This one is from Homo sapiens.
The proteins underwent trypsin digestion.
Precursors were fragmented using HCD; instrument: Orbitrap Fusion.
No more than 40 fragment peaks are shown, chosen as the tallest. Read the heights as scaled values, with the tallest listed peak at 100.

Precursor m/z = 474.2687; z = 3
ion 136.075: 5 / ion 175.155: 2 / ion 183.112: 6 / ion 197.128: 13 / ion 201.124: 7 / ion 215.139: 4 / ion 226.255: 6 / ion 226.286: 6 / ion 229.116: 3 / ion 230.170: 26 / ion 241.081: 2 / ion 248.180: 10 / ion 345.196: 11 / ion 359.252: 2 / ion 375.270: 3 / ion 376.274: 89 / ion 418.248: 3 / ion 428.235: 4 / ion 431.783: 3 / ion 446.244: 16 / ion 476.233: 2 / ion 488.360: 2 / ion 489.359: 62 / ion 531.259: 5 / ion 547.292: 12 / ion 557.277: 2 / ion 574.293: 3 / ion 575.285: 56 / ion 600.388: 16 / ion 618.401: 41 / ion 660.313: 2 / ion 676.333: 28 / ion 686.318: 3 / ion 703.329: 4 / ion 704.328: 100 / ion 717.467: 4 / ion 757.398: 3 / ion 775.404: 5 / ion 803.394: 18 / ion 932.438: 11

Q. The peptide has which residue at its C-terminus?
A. Lysine, written K.

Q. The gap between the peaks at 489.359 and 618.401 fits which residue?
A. The step is 129.042; glutamate (E) has residue mass 129.043 and matches it.

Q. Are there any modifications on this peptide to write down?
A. Yep: a TMT 6/10/11-plex tag on the N-terminus and a TMT 6/10/11-plex tag on K8.

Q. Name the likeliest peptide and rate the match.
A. [+229.1629]-DTEEVELK[+229.1629] (99%)

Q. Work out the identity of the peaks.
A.
mz,ion
201.124,internal-EV-CO
229.116,internal-EV
230.170,cleaved tag
345.196,b1
359.252,y1-NH3
376.274,y1
418.248,a2
428.235,b2-H2O
446.244,b2
489.359,y2
547.292,a3
557.277,b3-H2O
575.285,b3
600.388,y3-H2O
618.401,y3
676.333,a4
686.318,b4-H2O
704.328,b4
717.467,y4
775.404,a5
803.394,b5
932.438,b6